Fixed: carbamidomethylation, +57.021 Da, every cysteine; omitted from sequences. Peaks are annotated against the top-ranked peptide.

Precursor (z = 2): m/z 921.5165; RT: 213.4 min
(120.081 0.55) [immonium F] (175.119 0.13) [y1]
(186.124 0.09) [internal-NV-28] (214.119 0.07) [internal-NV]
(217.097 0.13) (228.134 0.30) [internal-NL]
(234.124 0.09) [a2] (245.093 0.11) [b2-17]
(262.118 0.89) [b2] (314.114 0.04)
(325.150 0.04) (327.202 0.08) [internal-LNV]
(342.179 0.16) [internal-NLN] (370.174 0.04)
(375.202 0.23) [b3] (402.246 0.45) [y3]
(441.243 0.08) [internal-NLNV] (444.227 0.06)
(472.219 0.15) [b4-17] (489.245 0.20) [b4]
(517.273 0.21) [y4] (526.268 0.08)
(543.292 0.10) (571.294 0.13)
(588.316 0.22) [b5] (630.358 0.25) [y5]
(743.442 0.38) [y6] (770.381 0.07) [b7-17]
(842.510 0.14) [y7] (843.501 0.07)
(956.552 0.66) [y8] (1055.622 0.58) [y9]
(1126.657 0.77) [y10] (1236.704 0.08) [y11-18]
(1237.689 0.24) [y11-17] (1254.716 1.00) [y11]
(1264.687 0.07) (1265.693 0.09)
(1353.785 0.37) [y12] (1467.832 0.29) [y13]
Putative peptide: FNLNVQAVNVLLDNIR
Probability correct: 0.99
Modified residues: none
Elemental formula: C82H136N24O24
Calculated monoisotopic mass: 1841.0159 Da
Matched intensity: 91%
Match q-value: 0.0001
Measured neutral mass: 1841.018 Da
Order not fixed by the main ion series: F1-N2, N14-I15

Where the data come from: The protein sample was treated with trypsin for digestion. Instrument = Q Exactive.